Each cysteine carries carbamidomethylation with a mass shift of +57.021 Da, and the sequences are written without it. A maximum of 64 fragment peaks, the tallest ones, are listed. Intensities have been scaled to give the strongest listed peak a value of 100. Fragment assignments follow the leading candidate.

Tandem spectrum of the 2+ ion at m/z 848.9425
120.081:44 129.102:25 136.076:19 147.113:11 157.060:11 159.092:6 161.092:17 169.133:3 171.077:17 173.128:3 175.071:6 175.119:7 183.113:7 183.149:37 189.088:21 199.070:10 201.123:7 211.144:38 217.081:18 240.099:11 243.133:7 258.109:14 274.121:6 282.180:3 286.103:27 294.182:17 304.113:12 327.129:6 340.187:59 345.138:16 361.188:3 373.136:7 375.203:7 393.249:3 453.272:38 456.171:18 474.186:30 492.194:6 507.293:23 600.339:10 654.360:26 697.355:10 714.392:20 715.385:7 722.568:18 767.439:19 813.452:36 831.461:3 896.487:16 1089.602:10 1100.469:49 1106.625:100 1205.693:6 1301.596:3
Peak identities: 147.113 (y(1)) | 294.182 (y(2)) | 393.249 (y(3)) | 507.293 (y(4)) | 654.360 (y(5)) | 767.439 (y(6)) | 896.487 (y(7)) | 1106.625 (y(9)) | 1205.693 (y(10)) | 189.088 (b(2)) | 492.194 (b(5)) | 129.102 (y(1)-H2O) | 1089.602 (y(9)-NH3) | 171.077 (b(2)-H2O) | 258.109 (b(3)-H2O) | 345.138 (b(4)-H2O) | 474.186 (b(5)-H2O) | 161.092 (a(2)) | 157.060 (SS-H2O internal) | 175.071 (SS internal) | 183.149 (PL-CO internal) | 199.070 (SE-H2O internal) | 211.144 (PL internal) | 217.081 (SE internal) | 243.133 (LE internal) | 286.103 (SSE-H2O internal) | 304.113 (SSE internal) | 340.187 (PLE internal) | 361.188 (FNV internal) | 375.203 (LFN internal) | 453.272 (PLEL internal) | 600.339 (PLELF internal) | 120.081 (immonium F)
Match: TSSSEVPLELFNVFK
Assignment confidence: 99%
Alternative assignments: n/a
Modified residues: none; Molecular formula: C78H121N17O25; Calculated monoisotopic mass: 1695.8720 Da; Error: -0.9 ppm; Organism: Arabidopsis thaliana; Precursor neutral mass: 1695.870 Da; Stretches of unproven order: T1-S2, S3-E5, P7-L8

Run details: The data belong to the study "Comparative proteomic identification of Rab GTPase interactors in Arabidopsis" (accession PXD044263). The sample originates from Arabidopsis thaliana. Recorded for this sample: strain: Col-0; material: roots; treatment: naphthyl acetic acid; dose: 5 µM; time: 3 days after treatment (17 days growth); medium: 0.3x Murashige and Skoog, 1% sucrose, liquid; extract: anti-GFP co-immunoprecipitation of crosslinked microsomes. Enzyme used for proteolysis: trypsin. Instrument: Q Exactive.